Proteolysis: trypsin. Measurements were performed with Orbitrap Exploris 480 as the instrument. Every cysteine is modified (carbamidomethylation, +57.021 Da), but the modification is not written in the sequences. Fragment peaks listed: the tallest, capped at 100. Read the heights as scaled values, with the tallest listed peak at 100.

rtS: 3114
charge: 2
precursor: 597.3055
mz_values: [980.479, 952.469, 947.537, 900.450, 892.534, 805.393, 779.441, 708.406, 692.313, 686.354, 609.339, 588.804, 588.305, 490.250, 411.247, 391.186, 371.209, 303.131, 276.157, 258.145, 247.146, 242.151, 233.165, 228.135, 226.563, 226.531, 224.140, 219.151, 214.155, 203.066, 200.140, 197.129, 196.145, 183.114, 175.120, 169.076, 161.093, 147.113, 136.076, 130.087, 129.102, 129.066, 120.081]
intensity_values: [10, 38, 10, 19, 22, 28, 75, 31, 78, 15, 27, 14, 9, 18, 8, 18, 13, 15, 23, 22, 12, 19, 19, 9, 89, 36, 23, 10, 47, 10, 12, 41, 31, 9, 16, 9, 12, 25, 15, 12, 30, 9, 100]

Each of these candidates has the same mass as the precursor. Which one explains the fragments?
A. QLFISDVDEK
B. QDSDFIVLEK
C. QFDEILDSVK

Selected: A, QLFISDVDEK. A count of matched b and y ions gives 8 for A, 2 for B and 1 for C.

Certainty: secure, 99%
What each peak is: immonium F 120.081; y_1-H2O 129.102; y_1-NH3 130.087; y_1 147.113; int SD 203.066; a_2 214.155; b_2-H2O 224.140; b_2 242.151; y_2-H2O 258.145; y_2 276.157; b_3-H2O 371.209; y_3 391.186; y_4 490.250; parent-H2O++ 588.305; parent-NH3++ 588.804; b_6-H2O 686.354; y_6 692.313; y_7 805.393; b_8-H2O 900.450; y_8 952.469
Likely also present: TSNIAVSAYLR/2 at m/z 597.83, with y_1 175.120; b_3 303.131; y_5 609.339; y_6 708.406; y_7 779.441; y_8 892.534